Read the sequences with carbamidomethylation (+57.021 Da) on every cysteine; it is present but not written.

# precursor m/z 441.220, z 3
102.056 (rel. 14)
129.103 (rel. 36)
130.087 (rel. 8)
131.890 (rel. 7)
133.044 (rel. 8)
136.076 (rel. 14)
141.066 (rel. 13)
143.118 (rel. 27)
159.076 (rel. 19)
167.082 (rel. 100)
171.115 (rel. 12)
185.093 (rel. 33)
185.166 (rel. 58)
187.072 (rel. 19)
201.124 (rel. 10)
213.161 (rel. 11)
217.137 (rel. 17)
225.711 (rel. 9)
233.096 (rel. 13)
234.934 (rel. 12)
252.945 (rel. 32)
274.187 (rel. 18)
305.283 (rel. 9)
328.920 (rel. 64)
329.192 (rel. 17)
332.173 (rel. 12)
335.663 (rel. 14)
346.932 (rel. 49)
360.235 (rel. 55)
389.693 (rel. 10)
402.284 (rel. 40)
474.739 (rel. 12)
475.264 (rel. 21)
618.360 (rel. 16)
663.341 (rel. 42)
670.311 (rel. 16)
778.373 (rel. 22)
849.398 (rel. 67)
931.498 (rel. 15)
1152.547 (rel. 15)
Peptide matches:
- EMIVADSTDGRK	0.99
PTMs: none | Molecular formula: C53H92N16O21S | Intensity explained: 32% | Bonds covered: 6 of 11 | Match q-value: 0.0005 | Measured neutral mass: 1320.638 Da
Fragment assignments: a_1 = 102.056, y_1-H2O = 129.103, y_1-NH3 = 130.087, a_2 = 233.096, y_6++ = 332.173, y_3 = 360.235, y_7++ = 389.693, y_9++ = 474.739, y_4 = 475.264, y_6 = 663.341, y_7 = 778.373, y_8 = 849.398

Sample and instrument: Sample details: material: cell pellet. Protein cleavage by trypsin. The mass spectrometer used for acquisition was Q Exactive.